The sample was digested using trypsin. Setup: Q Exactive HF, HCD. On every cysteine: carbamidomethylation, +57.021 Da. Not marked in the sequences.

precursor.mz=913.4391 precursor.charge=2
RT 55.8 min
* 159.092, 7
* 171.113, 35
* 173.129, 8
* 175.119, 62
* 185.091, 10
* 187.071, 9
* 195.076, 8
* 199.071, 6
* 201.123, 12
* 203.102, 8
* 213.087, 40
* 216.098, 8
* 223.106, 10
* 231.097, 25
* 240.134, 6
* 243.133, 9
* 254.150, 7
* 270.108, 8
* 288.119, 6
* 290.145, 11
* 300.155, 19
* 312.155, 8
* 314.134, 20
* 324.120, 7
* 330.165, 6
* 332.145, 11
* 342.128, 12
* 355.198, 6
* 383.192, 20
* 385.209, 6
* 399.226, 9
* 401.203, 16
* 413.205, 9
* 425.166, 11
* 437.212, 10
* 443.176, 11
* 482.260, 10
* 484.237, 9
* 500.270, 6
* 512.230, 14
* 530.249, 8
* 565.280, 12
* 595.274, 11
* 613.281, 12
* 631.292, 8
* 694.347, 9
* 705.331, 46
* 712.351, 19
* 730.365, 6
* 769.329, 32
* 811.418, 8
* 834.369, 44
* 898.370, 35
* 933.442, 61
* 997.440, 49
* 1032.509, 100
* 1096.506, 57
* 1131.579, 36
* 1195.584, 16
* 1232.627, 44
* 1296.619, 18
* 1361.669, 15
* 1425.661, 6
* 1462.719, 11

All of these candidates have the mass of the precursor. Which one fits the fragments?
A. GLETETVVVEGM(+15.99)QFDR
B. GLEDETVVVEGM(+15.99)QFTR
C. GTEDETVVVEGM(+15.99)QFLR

Best fit: A
Looking at matched b and y ions, we get 16 for A, 3 for B and 2 for C.

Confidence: 0.99
Peak assignments: 175.119 y1; 290.145 y2; 437.212 y3; 769.329 y6; 898.370 y7; 997.440 y8; 1096.506 y9; 1195.584 y10; 1296.619 y11; 1425.661 y12; 171.113 b2; 300.155 b3; 401.203 b4; 530.249 b5; 631.292 b6; 730.365 b7; 705.331 y6-CH4SO; 834.369 y7-CH4SO; 933.442 y8-CH4SO; 1032.509 y9-CH4SO; 1131.579 y10-CH4SO; 1232.627 y11-CH4SO; 1361.669 y12-CH4SO; 1462.719 y13-CH4SO; 383.192 b4-H2O; 512.230 b5-H2O; 613.281 b6-H2O; 712.351 b7-H2O; 811.418 b8-H2O; 173.129 TV-CO internal; 187.071 EG internal; 201.123 TV internal; 203.102 ET-CO internal; 213.087 ET-H2O internal; 231.097 ET internal; 243.133 LE internal; 312.155 ETV-H2O internal; 314.134 TET-H2O internal; 330.165 ETV internal; 332.145 TET internal; 385.209 VVEG internal